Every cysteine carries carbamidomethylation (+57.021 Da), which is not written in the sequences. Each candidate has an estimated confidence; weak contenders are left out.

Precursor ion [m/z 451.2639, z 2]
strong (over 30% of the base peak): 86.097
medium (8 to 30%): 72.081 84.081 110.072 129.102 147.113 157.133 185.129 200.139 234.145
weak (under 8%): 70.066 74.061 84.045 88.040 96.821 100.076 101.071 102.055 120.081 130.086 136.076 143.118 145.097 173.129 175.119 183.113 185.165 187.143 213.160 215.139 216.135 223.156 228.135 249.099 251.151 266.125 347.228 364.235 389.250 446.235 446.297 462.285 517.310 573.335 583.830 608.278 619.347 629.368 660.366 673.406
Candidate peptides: {"DQRILTR": "35%"}
Measured neutral mass: 900.513 Da
Fragment matches: y1 +R at 175.119, y3 +LT at 389.250, a1 at 88.040, immonium T at 74.061, immonium Q-NH3 at 84.045, immonium L/I at 86.097, immonium Q at 101.071

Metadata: Biological source: Escherichia coli. Sample details: strain: K-12; material: cell pellet; medium: M9 minimal medium with glucose. The sample was digested using trypsin. Measured on Q Exactive Plus (HCD).